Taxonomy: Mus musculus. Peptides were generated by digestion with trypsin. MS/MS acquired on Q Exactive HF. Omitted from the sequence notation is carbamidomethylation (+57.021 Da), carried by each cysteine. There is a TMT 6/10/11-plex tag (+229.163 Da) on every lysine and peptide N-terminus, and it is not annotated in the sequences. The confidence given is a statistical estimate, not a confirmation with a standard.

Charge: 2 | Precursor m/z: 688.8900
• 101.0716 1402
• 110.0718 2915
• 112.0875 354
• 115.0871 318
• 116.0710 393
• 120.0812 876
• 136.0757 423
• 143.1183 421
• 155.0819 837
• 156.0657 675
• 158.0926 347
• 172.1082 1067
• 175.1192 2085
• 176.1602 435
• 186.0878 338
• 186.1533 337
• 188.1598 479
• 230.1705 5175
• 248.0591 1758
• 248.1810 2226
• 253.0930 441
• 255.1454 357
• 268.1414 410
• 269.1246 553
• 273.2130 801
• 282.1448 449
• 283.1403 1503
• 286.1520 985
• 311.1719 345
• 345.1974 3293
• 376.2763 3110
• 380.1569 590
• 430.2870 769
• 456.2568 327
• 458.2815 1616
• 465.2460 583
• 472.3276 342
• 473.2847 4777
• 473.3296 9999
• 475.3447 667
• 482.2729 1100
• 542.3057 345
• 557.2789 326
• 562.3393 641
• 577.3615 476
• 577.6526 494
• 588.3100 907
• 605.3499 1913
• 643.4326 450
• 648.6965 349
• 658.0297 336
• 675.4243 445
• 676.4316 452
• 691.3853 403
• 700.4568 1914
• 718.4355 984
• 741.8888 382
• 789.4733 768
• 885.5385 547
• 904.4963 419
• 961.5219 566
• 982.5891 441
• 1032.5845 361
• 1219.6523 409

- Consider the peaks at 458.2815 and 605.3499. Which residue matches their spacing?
  Gap of 147.0684 observed, consistent with residue mass 147.0684 for phenylalanine (F).

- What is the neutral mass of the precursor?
  That works out to 1375.765 Da: (m/z − 1.00728) × 2.

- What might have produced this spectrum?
  DLFLAN[Deamidated]GIQR
Match confidence: very high
Other possibilities: -

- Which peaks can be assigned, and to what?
  175.1192: y1; 473.2847: y4; 588.3100: y5; 1032.5845: y9; 345.1974: b1; 458.2815: b2; 605.3499: b3; 718.4355: b4; 789.4733: b5; 904.4963: b6; 961.5219: b7; 158.0926: y1-NH3; 286.1520: y2-NH3; 456.2568: y4-NH3; 430.2870: a2; 101.0716: immonium Q; 112.0875: immonium R-NH3; 120.0812: immonium F; 230.1705: whole tag

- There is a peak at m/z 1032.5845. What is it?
  Peak m/z 1032.5845 -> y9: the last 9 residues (LFLANGIQR), charge 1+.

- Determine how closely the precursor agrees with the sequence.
  The theoretical m/z is 688.8904, which gives an error of -0.6 ppm.

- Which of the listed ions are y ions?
  y1, y4, y5 and y9.